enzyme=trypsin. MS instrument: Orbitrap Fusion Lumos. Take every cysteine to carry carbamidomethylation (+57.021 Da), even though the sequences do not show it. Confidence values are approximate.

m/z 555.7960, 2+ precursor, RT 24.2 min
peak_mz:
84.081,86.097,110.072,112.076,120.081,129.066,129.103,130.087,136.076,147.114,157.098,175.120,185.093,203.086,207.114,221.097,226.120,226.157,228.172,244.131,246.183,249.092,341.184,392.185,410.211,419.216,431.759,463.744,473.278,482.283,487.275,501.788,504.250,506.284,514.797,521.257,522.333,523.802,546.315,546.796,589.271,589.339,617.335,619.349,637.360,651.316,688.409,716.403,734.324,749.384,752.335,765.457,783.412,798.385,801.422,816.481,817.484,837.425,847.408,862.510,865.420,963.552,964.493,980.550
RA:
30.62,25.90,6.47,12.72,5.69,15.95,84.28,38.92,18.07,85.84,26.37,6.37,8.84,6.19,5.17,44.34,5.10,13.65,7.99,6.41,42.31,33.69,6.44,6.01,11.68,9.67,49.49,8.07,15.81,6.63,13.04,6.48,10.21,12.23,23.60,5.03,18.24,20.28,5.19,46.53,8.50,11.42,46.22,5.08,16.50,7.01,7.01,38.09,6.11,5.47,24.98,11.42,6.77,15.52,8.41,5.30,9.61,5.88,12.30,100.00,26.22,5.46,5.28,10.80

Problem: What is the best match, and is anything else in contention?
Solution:
  M[Oxidation]TPKDYIVK [firm]

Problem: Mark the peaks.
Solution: 147.114: y1, 246.183: y2, 522.333: y4, 637.360: y5, 765.457: y6, 862.510: y7, 431.759: y7 2+, 963.552: y8, 482.283: y8 2+, 249.092: b2, 589.271: b5, 752.335: b6, 865.420: b7, 964.493: b8, 129.103: y1-H2O, 130.087: y1-NH3, 228.172: y2-H2O, 619.349: y5-H2O, 473.278: y8-H2O 2+, 185.093: b2-CH4SO, 734.324: b6-H2O, 801.422: b7-CH4SO, 847.408: b7-H2O, 221.097: a2, 837.425: a7, 523.802: precursor-CH4SO 2+, 546.796: precursor-H2O 2+, 226.157: int(PK), 244.131: int(KD), 341.184: int(PKD), 392.185: int(DYI), 504.250: int(PKDY), 617.335: int(PKDYI), 716.403: int(PKDYIV), 84.081: imm K-NH3, 86.097: imm L/I, 136.076: imm Y